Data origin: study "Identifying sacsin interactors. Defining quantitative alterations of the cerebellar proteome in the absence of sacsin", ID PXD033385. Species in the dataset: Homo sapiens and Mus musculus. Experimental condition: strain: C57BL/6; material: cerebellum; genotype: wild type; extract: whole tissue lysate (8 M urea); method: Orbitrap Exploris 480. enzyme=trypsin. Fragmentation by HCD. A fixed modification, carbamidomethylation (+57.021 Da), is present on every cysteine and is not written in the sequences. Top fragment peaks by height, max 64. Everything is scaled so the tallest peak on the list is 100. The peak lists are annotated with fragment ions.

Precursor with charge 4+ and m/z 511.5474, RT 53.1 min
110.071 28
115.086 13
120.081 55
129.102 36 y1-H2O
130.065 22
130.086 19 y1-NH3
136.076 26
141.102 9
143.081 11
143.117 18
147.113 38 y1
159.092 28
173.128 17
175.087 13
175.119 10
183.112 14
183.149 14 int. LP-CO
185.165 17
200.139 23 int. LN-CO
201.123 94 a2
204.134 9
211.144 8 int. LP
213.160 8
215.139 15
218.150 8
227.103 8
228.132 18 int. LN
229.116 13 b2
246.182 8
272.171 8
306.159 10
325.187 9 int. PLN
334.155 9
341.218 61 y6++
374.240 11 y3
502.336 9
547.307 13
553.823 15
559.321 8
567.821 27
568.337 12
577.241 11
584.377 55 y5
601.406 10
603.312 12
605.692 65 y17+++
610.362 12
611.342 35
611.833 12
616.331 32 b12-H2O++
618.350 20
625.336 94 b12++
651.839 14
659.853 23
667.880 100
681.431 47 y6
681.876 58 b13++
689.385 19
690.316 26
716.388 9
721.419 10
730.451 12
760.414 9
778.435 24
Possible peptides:
1. DLPRIEGRPGASLPPLNLK | 90%
Mods: none; Chemical formula: C91H155N27O26; Calculated mass: 2042.1637 Da; Precursor mass error: -1.5 ppm; Share of listed intensity explained: 46%; Bond coverage: 6 of 18; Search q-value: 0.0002; Residues whose order the peaks leave open: D1-L2, P3-S12, P15-L16, N17-L18